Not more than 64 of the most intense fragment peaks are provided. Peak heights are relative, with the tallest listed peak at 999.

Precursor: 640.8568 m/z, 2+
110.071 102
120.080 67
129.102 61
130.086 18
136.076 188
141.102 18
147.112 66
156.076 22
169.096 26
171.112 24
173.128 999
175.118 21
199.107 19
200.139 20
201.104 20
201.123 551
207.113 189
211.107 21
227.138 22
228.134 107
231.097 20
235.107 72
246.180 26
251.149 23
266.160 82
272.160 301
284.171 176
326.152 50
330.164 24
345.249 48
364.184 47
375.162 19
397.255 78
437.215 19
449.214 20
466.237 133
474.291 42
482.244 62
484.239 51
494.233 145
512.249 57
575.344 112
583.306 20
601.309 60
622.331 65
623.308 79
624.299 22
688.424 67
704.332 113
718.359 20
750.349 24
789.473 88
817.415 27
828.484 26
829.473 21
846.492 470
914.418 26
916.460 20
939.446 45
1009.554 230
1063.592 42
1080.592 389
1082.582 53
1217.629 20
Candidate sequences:
1. SIAYGTITEVVK (0.99)
Mods: none
Calculated monoisotopic mass: 1279.7024 Da
Mass error: -2.6 ppm
Intensity explained: 65%
Measured neutral mass: 1279.699 Da
Residues whose order the peaks leave open: S1-I2
Interpreted peaks: y1-18 at 129.10; y1-17 at 130.09; immonium Y at 136.08; y1 at 147.11; a2 at 173.13; b2 at 201.12; int. AY-28 at 207.11; int. TE at 231.10; int. AY at 235.11; y2 at 246.18; b3 at 272.16; int. TEV at 330.16; y3 at 345.25; y4 at 474.29; y5 at 575.34; y6 at 688.42; y7 at 789.47; y8-18 at 828.48; y8 at 846.49; y9 at 1009.55; y10 at 1080.59

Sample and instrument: Origin (species): Homo sapiens. Method used for fragmentation: HCD.